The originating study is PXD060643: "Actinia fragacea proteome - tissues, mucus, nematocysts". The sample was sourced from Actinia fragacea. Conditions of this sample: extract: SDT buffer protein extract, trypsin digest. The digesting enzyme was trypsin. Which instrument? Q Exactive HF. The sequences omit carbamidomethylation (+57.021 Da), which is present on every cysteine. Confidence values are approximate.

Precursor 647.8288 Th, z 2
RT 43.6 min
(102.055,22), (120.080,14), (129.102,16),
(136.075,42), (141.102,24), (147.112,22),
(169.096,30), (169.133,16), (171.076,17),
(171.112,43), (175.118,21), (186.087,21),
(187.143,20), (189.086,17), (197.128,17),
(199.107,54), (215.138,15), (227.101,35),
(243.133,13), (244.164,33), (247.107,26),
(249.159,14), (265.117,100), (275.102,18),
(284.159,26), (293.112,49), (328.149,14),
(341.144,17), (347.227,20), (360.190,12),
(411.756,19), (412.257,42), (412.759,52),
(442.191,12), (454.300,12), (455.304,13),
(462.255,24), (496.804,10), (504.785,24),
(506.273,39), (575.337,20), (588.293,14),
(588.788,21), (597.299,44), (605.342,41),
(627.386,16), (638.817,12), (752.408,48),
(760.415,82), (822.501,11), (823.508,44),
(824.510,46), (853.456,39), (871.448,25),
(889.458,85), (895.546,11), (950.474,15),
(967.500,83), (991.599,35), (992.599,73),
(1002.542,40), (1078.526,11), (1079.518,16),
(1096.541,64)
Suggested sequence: TPENTFVTVMR
How sure: 0.99
Modifications: none
Monoisotopic mass: 1293.6387 Da
Precursor error: +3.3 ppm
Stretches of unproven order: T8-M10
Fragment matches: 102.055: Imm-E, 120.080: Imm-F, 171.112: a2, 175.118: y1, 199.107: b2, 328.149: b3, 341.144: int. PEN, 442.191: b4, 506.273: y4, 588.293: y10-18^2, 588.788: y10-17^2, 597.299: y10^2, 605.342: y5, 638.817: precursor-18^2, 752.408: y6, 853.456: y7, 950.474: y8-17, 967.500: y8, 1078.526: y9-18, 1079.518: y9-17, 1096.541: y9